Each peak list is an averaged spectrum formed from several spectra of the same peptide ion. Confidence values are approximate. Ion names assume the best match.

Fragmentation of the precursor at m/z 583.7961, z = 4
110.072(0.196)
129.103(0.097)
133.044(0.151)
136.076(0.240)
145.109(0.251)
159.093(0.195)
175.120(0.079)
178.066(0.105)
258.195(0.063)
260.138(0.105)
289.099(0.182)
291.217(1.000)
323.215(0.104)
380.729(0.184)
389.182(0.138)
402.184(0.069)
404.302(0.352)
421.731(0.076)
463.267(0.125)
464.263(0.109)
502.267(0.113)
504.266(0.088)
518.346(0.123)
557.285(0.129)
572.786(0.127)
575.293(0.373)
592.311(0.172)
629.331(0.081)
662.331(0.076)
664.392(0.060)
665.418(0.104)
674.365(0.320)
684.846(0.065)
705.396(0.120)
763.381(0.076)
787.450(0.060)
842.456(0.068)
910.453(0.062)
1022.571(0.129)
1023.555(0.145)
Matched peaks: y1 +K[+144.1021] = 291.217, y3 +GD = 463.267, y4 +E = 592.311, y5 +I = 705.396, y6 +H = 842.456, y6²⁺ = 421.731, y9²⁺ +AC[+57.0215]A = 572.786, y10²⁺ +I = 629.331, b4 = 575.293, b5 +V = 674.365, b6 +I = 787.450, y11-NH3²⁺ = 684.846, b4-H2O = 557.285, internal-C[+57.0215]Q = 289.099, internal-IC[+57.0215]Q = 402.184, imm H = 110.072, imm C(cam) = 133.044, cleaved tag = 145.109
Top candidate: [+144.1021]-TNSQVIC[+57.0215]QIAC[+57.0215]AHIEGDK[+144.1021] (0.99)
Formula: C91[13C]6H162N28[15N]2O32S2
Calculated mass: 2331.1555 Da
Intensity explained: 56%
Bonds covered: 10 of 17

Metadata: The sample under study is from Plasmodium falciparum. Fragmented using HCD.